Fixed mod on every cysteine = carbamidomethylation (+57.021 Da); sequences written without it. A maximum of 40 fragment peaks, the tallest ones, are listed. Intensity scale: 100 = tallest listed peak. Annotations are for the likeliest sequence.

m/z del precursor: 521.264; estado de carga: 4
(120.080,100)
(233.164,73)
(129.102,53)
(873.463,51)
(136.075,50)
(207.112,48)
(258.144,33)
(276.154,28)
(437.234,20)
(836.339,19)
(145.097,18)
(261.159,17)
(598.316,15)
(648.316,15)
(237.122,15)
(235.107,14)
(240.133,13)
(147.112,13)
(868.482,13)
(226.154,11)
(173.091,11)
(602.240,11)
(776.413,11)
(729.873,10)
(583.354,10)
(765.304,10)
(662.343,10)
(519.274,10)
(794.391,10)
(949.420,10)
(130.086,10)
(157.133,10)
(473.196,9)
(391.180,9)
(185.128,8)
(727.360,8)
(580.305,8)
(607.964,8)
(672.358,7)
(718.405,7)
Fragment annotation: 147.11 [y1 +K] | 276.15 [y2 +E] | 391.18 [y3 +D] | 519.27 [y4 +K] | 648.32 [y5 +E] | 776.41 [y6 +K] | 873.46 [y7 +P] | 437.23 [y7++] | 672.36 [y11++] | 729.87 [y12++ +D] | 794.39 [y13++ +E] | 607.96 [y15+++ +AY] | 261.16 [b2 +FL] | 129.10 [y1-H2O] | 130.09 [y1-NH3] | 258.14 [y2-H2O] | 233.16 [a2] | 157.13 [int LA-CO] | 185.13 [int LA] | 207.11 [int AY-CO] | 226.15 [int PK] | 235.11 [int AY] | 473.20 [int DKND] | 598.32 [int PKEKD] | 727.36 [int PKEKDE] | 120.08 [immonium F] | 136.08 [immonium Y]
Call: FLAYEDKNDIPKEKDEK (very high)
Theoretical neutral mass: 2081.0317 Da; Backbone bonds with an ion: 11 of 16; Species: Homo sapiens

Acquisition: Organism(s): Homo sapiens. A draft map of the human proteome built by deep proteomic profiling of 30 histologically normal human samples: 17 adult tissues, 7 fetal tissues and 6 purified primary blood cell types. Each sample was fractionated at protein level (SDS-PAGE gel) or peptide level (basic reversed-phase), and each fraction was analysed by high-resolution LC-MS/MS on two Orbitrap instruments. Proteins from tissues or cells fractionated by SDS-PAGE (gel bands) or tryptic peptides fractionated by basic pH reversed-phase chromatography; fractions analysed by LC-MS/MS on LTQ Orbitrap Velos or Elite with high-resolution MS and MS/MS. Sample conditions: clinical group: histologically normal; time: fetal; material: heart; extract: basic reversed-phase peptide fractionation; method: basic reversed-phase fractionation, LTQ Orbitrap Elite; fraction: 21. Method used for fragmentation: HCD.